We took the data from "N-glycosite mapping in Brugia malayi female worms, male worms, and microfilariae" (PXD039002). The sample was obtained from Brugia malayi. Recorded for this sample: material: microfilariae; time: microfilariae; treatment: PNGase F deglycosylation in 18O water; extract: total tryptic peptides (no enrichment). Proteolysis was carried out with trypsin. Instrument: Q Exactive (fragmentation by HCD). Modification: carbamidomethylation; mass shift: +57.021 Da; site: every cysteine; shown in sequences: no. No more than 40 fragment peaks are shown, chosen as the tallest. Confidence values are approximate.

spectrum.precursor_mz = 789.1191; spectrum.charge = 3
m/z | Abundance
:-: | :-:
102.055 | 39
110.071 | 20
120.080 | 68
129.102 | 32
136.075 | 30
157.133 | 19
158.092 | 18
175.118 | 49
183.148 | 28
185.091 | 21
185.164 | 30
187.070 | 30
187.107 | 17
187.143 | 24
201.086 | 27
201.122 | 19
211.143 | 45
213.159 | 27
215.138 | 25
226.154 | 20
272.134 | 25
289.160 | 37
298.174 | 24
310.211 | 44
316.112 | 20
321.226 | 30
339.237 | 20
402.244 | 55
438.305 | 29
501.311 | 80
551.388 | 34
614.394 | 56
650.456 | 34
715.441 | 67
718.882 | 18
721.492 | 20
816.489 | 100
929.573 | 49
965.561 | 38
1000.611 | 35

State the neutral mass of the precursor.
2364.335 Da, obtained as 3 × (m/z − 1.00728).

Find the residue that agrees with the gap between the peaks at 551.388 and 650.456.
The gap comes to 99.068. The residue that fits is valine (V), residue mass 99.068.

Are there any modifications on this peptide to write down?
No modification to report.

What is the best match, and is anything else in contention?
KPIVIVAEDVDGEALTTLVLNR [99%]

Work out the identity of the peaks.
* 175.118 = y1
* 289.160 = y2
* 402.244 = y3
* 501.311 = y4
* 614.394 = y5
* 715.441 = y6
* 816.489 = y7
* 929.573 = y8
* 1000.611 = y9
* 226.154 = b2
* 339.237 = b3
* 438.305 = b4
* 551.388 = b5
* 650.456 = b6
* 721.492 = b7
* 965.561 = b9
* 718.882 = b14++
* 158.092 = y1-NH3
* 272.134 = y2-NH3
* 321.226 = b3-H2O
* 211.143 = b4-NH3++
* 185.164 = internal IV-CO
* 187.070 = internal GE
* 187.143 = internal LT-CO
* 201.086 = internal AE
* 213.159 = internal IV
* 215.138 = internal LT
* 310.211 = internal PIV
* 316.112 = internal AED
* 102.055 = imm(E)

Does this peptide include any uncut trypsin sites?
Count: 0.

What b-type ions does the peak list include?
b2, b3, b4, b5, b6, b7, b9 and b14.